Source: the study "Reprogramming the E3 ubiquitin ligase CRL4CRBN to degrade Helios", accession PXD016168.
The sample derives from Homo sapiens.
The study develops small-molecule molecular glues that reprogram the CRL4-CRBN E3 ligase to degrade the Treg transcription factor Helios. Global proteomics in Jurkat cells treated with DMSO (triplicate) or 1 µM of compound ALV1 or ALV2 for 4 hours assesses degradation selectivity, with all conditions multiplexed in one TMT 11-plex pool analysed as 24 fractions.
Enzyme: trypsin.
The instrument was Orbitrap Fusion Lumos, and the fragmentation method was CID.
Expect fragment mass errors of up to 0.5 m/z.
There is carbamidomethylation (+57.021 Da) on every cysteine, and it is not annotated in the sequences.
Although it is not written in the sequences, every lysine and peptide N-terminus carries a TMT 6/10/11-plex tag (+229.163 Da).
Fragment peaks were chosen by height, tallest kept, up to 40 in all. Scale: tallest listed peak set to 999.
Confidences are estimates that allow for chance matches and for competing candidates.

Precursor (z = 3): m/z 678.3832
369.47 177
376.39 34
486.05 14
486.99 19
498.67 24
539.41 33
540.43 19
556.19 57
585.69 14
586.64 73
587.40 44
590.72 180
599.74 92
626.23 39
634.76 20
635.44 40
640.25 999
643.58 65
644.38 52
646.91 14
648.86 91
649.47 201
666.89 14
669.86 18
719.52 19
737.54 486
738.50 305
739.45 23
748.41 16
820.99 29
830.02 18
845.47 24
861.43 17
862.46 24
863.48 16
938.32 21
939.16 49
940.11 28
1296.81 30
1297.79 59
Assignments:
y1 +K: 376.39
y2 +Y: 539.41
y4 +PT: 737.54
y4++: 369.47
b9++: 599.74
b10 +V: 1296.81
b10++: 648.86
b9-H2O++: 590.72
b10-H2O++ or y3: 640.25
y4 M+1: 738.50
Proposed sequence: HSSLIDIDSVPTYK, very strong, 99%
PTMs: only the fixed ones
Precursor error: +1.5 ppm
Matched intensity: 69%
Protein match: RAS guanyl-releasing protein 2 (RASGRP2, Q7LDG7)
Protein positions: 115-128